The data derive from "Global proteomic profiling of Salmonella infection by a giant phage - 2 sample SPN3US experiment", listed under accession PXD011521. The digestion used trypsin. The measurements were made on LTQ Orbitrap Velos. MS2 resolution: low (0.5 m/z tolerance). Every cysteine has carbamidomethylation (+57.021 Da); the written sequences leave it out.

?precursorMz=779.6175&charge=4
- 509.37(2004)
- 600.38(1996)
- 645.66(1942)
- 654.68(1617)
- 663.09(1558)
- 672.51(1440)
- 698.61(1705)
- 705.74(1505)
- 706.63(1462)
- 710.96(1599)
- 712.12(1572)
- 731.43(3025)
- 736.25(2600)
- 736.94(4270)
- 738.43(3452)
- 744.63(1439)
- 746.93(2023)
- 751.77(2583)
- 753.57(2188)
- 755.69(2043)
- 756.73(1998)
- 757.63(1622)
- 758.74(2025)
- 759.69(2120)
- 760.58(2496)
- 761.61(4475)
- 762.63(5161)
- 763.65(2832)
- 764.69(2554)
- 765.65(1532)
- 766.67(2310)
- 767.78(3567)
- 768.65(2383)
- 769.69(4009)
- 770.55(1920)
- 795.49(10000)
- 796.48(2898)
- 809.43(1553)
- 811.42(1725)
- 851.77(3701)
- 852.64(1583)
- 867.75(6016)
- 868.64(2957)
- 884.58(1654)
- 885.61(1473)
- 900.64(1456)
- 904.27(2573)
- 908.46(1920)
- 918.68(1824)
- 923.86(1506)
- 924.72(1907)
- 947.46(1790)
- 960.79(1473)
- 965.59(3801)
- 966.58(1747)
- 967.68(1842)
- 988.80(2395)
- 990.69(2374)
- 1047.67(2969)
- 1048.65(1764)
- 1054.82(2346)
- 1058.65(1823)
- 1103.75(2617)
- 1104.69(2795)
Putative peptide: unidentified
Observed mass: 3114.441 Da